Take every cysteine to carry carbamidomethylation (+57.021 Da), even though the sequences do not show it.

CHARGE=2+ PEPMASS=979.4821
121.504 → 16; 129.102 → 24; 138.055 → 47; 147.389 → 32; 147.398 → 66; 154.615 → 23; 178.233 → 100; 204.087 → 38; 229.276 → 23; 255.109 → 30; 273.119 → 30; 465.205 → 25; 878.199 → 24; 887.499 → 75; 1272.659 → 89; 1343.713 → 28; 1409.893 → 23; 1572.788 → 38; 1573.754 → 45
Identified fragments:
  129.102 y1-H2O
  255.109 b3-H2O
  273.119 b3
  887.499 y8
  1272.659 y12
  1343.713 y13
  1572.788 y15
Hits:
  GTNLNDAGDNVAQNEVAKK - 0.90
Chemical formula: C79H132N26O32; Calculated mass: 1956.9501 Da; Explained intensity: 41%; Backbone bonds with an ion: 5 of 18; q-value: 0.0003; Stretches of unproven order: G1-N3, N5-D6, G8-V11, A12-K19

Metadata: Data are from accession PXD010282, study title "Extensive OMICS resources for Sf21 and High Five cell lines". Species listed for the study: Spodoptera frugiperda and Trichoplusia ni. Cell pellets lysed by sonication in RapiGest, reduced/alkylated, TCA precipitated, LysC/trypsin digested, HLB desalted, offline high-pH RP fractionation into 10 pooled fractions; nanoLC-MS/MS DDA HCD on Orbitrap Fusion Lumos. Proteolytic enzyme: trypsin. Multiply charged fragments may be listed at their singly charged m/z, since the data were charge-deconvoluted.